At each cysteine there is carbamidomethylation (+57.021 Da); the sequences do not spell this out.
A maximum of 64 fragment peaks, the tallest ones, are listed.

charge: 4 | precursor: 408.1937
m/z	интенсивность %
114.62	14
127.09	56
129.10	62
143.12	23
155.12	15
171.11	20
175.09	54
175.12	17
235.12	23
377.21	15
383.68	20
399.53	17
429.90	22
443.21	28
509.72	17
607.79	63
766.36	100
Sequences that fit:
1) VAMNPVDHPHGGGEGR, probable
PTMs: none
Molecular formula: C67H104N24O22S
Precursor mass error: -1.3 ppm
Share of listed intensity explained: 55%
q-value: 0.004
Source protein: Large ribosomal subunit protein uL2 (rplB, B8H4D7)
Protein positions: 223-238
Protein's organism: Caulobacter vibrioides
Residues the ladder does not order: V1-A2, M3-N4, P5-V6, D7-H8, P9-G15
Peak assignments: [(143.12, "a2"), (171.11, "b2"), (175.12, "y1"), (235.12, "int HP"), (383.68, "y8^2"), (443.21, "y9-H2O^2"), (509.72, "y10^2"), (607.79, "y12^2"), (766.36, "y8")]

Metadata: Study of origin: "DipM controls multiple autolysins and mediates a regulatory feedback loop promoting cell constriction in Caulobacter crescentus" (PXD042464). The analysed material came from Caulobacter vibrioides. Experimental condition: strain: NA1000 derivative; material: cells; extract: anti-FLAG co-immunoprecipitation after formaldehyde crosslinking. Enzyme used for proteolysis: trypsin. Spectra from Q Exactive Plus, fragmentation method HCD.